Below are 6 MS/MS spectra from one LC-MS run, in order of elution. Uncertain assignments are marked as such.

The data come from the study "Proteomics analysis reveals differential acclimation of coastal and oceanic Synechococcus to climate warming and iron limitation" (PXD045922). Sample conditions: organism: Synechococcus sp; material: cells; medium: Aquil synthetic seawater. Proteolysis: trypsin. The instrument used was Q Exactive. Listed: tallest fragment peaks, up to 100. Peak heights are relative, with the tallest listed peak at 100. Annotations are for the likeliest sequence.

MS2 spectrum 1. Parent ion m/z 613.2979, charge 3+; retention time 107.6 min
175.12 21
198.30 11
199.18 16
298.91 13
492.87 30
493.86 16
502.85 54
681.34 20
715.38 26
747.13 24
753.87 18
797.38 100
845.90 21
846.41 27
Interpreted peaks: y1 +R (175.12); y6 (715.38); y13++ (753.87); y14++ +S (797.38); y15++ +P (845.90); y15++ isotope (846.41)
Best candidate: FPSQNDLEAVQGNIQR, carrying a sodium ion in place of a proton (+21.982 Da) at an undetermined site
How sure: about even, 40%

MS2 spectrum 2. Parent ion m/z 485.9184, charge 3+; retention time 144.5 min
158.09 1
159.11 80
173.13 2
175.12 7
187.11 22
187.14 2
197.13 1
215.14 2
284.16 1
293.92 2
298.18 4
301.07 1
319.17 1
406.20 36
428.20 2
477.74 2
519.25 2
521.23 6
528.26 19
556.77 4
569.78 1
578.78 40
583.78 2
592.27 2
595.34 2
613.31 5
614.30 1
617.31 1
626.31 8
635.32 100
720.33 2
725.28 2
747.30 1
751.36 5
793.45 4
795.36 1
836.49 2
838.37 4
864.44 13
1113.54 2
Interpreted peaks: no assignments
Best candidate: no peptide assigned

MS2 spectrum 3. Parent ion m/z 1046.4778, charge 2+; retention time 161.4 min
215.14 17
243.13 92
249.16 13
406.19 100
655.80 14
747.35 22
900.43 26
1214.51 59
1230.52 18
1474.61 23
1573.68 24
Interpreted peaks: y7 (900.43); y11 (1230.52); y13 +ED (1474.61); y14 +V (1573.68); b2 +IE (243.13); b3 +Y (406.19); a2 (215.14)
Best candidate: IEYIVEDGASDWPTFAEK plus a sodium ion in place of a proton (+21.982 Da), site not determined
How sure: about even, 40%

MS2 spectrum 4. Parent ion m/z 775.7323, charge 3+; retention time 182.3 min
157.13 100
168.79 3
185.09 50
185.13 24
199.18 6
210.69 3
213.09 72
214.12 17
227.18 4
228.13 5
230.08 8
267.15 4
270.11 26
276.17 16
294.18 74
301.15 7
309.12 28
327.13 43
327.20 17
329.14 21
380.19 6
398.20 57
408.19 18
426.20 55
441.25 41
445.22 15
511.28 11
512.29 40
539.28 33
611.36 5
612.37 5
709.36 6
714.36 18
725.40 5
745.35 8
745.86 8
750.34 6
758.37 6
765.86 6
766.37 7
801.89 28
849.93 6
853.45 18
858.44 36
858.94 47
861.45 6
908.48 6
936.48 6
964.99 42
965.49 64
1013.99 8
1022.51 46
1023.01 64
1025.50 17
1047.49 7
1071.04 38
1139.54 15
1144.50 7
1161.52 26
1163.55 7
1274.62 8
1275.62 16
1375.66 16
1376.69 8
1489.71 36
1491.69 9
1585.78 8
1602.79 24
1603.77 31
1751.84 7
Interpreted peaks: y2 +FK (294.18); y3 +F (441.25); y4 +A (512.29); y5 +V (611.36); y6 +N (725.40); y7 +Q (853.45); y9 +GD(na) (1047.49); y10 +N (1161.52); y11 +L (1274.62); y12 +T (1375.66); y13 +N (1489.71); y13++ (745.35); y14 +I (1602.79); y14++ (801.89); y15++ +I (858.44); y17++ +GV (936.48); y18++ +G (964.99); y19++ +D (1022.51); y20++ +P (1071.04); y20+++ (714.36); b2 +AL (185.13); y2-H2O (276.17); y10-NH3 (1144.50); y15-NH3++ (849.93); y19-NH3++ (1013.99); a2 (157.13); int PD-CO (185.09); int II-CO (199.18); int PD (213.09); int NV (214.12); int II (227.18); int IN (228.13); int DGG (230.08); int PDG (270.11); int PDGG (327.13); int GGVI (327.20); int DGGV (329.14); int PDGGV (426.20); int PDGGVI (539.28); y13++ isotope (745.86); y15++ isotope (858.94); y18++ isotope (965.49); y19++ isotope (1023.01)
Best candidate: ALPDGGVIINTLNGDQNVAFFK with a sodium ion in place of a proton (+21.982 Da) (unlocalised)
How sure: highly likely, 90%

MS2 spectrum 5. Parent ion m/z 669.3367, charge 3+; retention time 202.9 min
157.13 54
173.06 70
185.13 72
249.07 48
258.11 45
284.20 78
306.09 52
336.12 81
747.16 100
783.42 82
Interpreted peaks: y2 +DD (249.07); y3 +G (306.09); b2 +AL (185.13); b3 +V (284.20); b8 (783.42); a2 (157.13); int GD (173.06); int QE (258.11); int YGD (336.12)
Best candidate: ALVLGEEALATIQEVYGDD
How sure: highly likely, 90%
Calculated monoisotopic mass: 2004.9892 Da
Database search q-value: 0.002

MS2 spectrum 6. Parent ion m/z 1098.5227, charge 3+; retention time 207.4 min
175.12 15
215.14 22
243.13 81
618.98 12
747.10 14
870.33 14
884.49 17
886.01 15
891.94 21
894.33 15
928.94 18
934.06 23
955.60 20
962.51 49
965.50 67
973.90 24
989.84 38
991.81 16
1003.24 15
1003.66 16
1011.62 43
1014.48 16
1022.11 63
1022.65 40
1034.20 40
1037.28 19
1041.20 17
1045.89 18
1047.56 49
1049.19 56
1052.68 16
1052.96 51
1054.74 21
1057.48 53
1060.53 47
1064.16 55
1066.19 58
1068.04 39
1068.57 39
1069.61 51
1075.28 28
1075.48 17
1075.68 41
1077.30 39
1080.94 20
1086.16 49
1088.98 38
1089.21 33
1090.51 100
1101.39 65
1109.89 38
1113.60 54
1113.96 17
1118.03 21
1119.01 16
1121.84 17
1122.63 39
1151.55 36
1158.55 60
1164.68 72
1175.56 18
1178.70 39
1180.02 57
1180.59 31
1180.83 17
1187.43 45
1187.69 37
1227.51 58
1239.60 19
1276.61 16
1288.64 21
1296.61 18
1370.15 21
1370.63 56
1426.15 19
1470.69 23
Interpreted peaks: y1 +R (175.12); y9 (1060.53); y10 +D (1175.56); y11 +L (1288.64); y20++ (1118.03); y23++ +DEL (1296.61); y24++ +F (1370.15); b2 +LE (243.13); y10-NH3 (1158.55); a2 (215.14)
Best candidate: LELAQFDELAAFSQFASDLDASTQQQLER + a sodium ion in place of a proton (+21.982 Da) (site open)
How sure: about even, 40%